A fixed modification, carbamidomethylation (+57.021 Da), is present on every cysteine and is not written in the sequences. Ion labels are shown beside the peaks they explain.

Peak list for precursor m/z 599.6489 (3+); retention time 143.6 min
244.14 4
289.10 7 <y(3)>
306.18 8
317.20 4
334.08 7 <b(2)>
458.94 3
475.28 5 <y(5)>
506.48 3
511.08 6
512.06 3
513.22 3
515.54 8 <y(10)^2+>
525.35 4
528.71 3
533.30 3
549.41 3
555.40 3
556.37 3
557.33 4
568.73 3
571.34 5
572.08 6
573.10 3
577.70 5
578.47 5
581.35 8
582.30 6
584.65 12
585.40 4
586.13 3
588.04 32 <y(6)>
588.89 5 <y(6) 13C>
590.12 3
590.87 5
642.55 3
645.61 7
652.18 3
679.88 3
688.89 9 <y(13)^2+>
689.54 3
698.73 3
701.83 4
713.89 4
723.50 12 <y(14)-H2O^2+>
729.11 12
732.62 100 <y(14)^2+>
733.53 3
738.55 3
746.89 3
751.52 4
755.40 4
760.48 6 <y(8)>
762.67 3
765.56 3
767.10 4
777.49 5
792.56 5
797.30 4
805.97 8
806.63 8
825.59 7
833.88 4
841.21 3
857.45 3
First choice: WFSSFILRDGLGEAAK, firm
Modified residues: none; Theoretical neutral mass: 1795.9257 Da; Precursor error: -0.5 ppm; Bonds covered: 7 of 15; From protein: Inosose dehydratase (iolE, P42416); Organism: Bacillus subtilis; Precursor neutral mass: 1795.925 Da

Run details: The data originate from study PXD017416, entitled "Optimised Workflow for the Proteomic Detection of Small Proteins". Organism(s): Bacillus subtilis subsp. subtilis str. 168. Recorded for this sample: strain: 168 trp+; material: cells; extract: Lys-C digest; method: LTQ Orbitrap Elite, CID. Fragmentation by CID. Fragment m/z values are accurate only to about 0.5.